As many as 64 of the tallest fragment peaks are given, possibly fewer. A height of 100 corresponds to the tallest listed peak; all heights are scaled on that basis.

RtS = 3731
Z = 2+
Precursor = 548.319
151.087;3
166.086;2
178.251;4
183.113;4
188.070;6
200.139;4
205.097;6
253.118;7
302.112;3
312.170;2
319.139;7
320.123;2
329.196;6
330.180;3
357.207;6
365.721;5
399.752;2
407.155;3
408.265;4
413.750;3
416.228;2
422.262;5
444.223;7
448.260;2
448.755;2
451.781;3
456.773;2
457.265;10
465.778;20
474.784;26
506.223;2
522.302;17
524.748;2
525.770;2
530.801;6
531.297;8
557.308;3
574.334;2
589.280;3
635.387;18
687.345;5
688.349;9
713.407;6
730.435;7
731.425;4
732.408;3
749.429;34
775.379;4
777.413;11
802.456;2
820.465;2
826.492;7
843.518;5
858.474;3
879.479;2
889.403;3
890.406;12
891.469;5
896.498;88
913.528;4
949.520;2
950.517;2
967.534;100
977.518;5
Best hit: KAFNLRISF - 99%
PTMs: none
Chemical formula: C52H82N14O12
Share of listed intensity explained: 70%
Bonds covered: 8 of 8
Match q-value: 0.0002
Taxon: Homo sapiens
Assignments: 967.534 is y8+ | 896.498 is y7+ | 749.429 is y6+ | 465.778 is b8++ | 635.387 is y5+ | 522.302 is y4+ | 457.265 is b8-NH3++ | 730.435 is b6+ | 826.492 is b7-NH3+ | 253.118 is y2+ | 444.223 is b4-NH3+ | 713.407 is b6-NH3+ | 357.207 is b6-NH3++ | 329.196 is b3-H2O+ | 422.262 is b7++ | 365.721 is b6++ | 843.518 is b7+ | 183.113 is b2-NH3+ | 200.139 is b2+ | 913.528 is b8-NH3+ | 731.425 is y6-H2O+ | 557.308 is b5-NH3+ | 732.408 is y6-NH3+ | 330.180 is b3-NH3+ | 413.750 is b7-NH3++ | 456.773 is b8-H2O++ | 166.086 is y1+ | 574.334 is b5+ | 950.517 is y8-H2O+ 13C | 448.755 is y7++ | 949.520 is y8-H2O+
Probable second peptide in the scan: KSADWVSDW [z=2] - 205.097 is y1+ | 320.123 is y2+ | 407.155 is y3+ | 506.223 is y4+ | 687.345 is b6+ | 889.403 is b8+

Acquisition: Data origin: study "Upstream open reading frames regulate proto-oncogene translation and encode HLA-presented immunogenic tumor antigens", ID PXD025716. In terms of species, the sample is from Homo sapiens. The experiment did not involve protease digestion of the sample. Fragment ions were generated by CID.